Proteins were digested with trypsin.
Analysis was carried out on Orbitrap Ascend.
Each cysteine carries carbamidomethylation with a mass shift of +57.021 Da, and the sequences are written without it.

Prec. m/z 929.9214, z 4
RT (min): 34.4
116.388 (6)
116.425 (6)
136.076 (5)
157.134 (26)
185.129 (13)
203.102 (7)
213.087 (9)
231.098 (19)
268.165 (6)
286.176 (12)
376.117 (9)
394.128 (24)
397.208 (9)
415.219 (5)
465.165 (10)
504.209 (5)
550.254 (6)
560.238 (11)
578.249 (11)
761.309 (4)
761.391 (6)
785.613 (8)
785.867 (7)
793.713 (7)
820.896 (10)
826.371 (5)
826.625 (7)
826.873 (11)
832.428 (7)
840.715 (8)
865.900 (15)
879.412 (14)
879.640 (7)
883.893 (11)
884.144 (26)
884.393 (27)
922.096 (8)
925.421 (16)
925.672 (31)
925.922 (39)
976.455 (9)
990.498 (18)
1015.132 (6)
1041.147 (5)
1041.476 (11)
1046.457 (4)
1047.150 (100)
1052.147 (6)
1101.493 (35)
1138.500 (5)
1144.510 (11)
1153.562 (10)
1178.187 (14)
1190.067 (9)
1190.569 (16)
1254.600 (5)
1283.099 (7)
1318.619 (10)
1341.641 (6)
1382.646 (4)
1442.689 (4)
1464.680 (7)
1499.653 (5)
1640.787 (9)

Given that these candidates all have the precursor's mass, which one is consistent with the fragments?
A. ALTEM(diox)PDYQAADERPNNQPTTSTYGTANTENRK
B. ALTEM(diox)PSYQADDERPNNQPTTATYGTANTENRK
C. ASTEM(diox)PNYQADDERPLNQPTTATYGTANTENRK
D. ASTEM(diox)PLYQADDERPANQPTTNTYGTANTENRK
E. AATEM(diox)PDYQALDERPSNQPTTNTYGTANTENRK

Answer: A, ALTEM(diox)PDYQAADERPNNQPTTSTYGTANTENRK. Matched b and y ions stand at 25 for A, 13 for B, 5 for C, 6 for D and 8 for E.

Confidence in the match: 90%
Identified fragments:
136.076 immonium Y
157.134 a2
185.129 b2
203.102 int(TT)
213.087 int(PD)
231.098 int(TE)
268.165 b3-H2O
286.176 b3
376.117 int(M(diox)PD)
394.128 int(TEM(diox))
397.208 b4-H2O
415.219 b4
504.209 int(PDYQ)
550.254 a5
560.238 b5-H2O
578.249 b5
761.391 y6
793.713 y21 3+
820.896 y15 2+
832.428 y7
879.412 y24 3+
883.893 y31 4+
884.144 y31 4+ M+1
884.393 y31 4+ M+2
922.096 y25 3+
925.421 precursor-H2O 4+
925.672 precursor-NH3 4+
925.922 precursor-NH3 4+ M+1
976.455 y26 3+
990.498 y9
1047.150 y28 3+
1101.493 y29 3+
1144.510 y30 3+
1153.562 y10
1178.187 y31 3+
1190.067 y21 2+
1190.569 y21 2+ M+1
1254.600 y11
1283.099 y23 2+
1318.619 y24 2+
1341.641 y12
1382.646 y25 2+
1442.689 y13
1640.787 y15